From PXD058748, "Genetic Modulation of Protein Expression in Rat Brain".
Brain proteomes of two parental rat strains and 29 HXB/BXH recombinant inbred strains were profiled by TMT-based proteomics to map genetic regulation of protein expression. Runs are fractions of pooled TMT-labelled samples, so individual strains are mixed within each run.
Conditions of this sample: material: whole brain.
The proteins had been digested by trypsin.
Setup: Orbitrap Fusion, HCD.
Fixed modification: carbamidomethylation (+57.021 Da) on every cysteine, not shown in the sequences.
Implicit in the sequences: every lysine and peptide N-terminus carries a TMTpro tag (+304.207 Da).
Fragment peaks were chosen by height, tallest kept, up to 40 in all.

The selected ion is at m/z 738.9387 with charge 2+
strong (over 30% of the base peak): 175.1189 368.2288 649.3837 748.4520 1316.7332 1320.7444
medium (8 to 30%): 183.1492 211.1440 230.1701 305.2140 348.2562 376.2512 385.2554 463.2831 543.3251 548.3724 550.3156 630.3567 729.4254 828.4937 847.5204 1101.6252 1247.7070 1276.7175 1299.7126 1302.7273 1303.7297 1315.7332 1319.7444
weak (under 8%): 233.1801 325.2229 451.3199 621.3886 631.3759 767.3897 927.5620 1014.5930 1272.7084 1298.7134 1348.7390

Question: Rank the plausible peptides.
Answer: ASSVVVSGTPIR (prob. 99%)

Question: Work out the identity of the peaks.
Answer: 649.38 [b4], 368.23 [y3-NH3], 175.12 [y1], 748.45 [b5], 376.25 [b1], 183.15 [PI-CO internal], 1101.63 [y11], 385.26 [y3], 550.32 [b3], 305.21 [cleaved tag], 847.52 [b6], 348.26 [a1], 211.14 [PI internal], 828.49 [y8], 463.28 [b2], 729.43 [y7], 630.36 [y6], 543.33 [y5], 621.39 [a4], 631.38 [b4-H2O], 927.56 [y9], 1014.59 [y10]

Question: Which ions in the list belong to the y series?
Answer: y1, y3, y5, y6, y7, y8, y9, y10 and y11.

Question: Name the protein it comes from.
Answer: Fumarylacetoacetase (Fah, P25093), residues 163 to 174.

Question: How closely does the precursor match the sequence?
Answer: With a calculated m/z of 738.9389, the error comes to -0.3 ppm.

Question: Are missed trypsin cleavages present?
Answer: There are none.